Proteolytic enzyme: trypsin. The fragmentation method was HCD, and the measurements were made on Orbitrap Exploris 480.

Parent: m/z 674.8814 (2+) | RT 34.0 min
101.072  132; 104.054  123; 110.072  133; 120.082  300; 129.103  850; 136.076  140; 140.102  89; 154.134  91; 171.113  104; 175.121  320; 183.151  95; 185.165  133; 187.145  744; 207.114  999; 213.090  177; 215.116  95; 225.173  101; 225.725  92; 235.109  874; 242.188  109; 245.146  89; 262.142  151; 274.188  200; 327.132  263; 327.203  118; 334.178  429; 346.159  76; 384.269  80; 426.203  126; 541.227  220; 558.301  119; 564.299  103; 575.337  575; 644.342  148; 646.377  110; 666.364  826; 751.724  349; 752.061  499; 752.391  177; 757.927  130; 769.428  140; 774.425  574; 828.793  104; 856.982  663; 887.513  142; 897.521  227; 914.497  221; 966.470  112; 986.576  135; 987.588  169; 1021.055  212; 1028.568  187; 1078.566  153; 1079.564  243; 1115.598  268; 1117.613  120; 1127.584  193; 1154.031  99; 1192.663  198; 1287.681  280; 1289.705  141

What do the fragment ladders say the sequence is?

The precursor has m/z 674.8814 and charge 2+, which gives a neutral mass of 1347.748 Da.

y ions read from the C-terminal end; the starting point is water plus a proton (19.018):
y1 175.121: +156.103 = R
y? 575.337: +400.216 = residues not identified by this step
y? 966.470: +391.133 = residues not identified by this step
y? 1079.564: +113.094 = L/I
y? 1192.663: +113.099 = L/I
Gap from the last y ion to MH+: 156.09 = R

b-ion series, N-terminus onward, starting at 1.007 (a proton):
b? 774.425: +773.418 = residues not identified by this step
b? 887.513: +113.088 = L/I
b? 986.576: +99.063 = V
b? 1117.613: +131.037 = M
The whole peptide (MH+ - H2O) lies 213.13 above the last b ion, matching perhaps G + R (order unknown)

b 1117.613 plus y 175.121 differs from the neutral mass plus two protons by 57.03 = G

Combined: RLL[391.133]LVMGR. These steps give only the mass of each gap. I and L are not distinguished.

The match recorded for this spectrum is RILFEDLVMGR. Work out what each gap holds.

FED weighs 391.138, for the gap of 391.133.
Its calculated mass is 1347.733 Da, and the precursor gives 1347.748.

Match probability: 0.99
Explained peaks:
175.121 → y1
575.337 → y5
966.470 → y8
1079.564 → y9
1192.663 → y10
774.425 → b6
887.513 → b7
986.576 → b8
1117.613 → b9
215.116 → y2-NH3
346.159 → y3-NH3
558.301 → y5-NH3
666.364 → precursor-NH3 2+
104.054 → immonium M
120.082 → immonium F